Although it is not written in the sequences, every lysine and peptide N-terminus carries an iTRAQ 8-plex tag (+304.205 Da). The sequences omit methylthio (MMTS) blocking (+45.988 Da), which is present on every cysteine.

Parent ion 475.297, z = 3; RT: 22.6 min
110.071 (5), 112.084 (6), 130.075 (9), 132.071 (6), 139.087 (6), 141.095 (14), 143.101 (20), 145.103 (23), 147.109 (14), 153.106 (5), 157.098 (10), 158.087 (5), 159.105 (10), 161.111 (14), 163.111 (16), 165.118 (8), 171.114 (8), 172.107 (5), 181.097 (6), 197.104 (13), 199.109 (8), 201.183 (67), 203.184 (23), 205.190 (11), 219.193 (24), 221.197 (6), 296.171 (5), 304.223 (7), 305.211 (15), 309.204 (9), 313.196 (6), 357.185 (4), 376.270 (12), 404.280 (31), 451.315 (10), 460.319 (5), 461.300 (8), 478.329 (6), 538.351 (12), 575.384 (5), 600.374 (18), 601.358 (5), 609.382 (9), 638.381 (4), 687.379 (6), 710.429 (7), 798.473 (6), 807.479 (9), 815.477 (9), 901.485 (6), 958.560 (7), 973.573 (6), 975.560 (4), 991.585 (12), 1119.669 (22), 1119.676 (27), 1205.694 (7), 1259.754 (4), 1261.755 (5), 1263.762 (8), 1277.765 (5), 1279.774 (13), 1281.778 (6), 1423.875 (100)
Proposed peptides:
* VGRPTASK (secure, 99%)
Share of listed intensity explained: 31%; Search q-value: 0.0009; From protein: Nuclear ubiquitous casein and cyclin-dependent kinase substrate 1 (NUCKS1, Q9H1E3); Protein positions: 189-196; Organism: Homo sapiens; Precursor neutral mass: 1422.869 Da
Interpreted peaks: 451.32 (y1 +K) | 538.35 (y2 +S) | 609.38 (y3 +A) | 710.43 (y4 +T) | 807.48 (y5 +P) | 404.28 (b1 +V) | 461.30 (b2 +G) | 309.20 (b3++ +R) | 973.57 (b7) | 600.37 (b3-NH3) | 798.47 (b5-NH3) | 1423.88 (parent) | 305.21 (cleaved tag)

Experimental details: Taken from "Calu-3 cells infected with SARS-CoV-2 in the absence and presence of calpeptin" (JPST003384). Biological source: Homo sapiens. The sample: strain: Calu-3; material: cells. Enzyme: trypsin. The data come from TripleTOF 5600.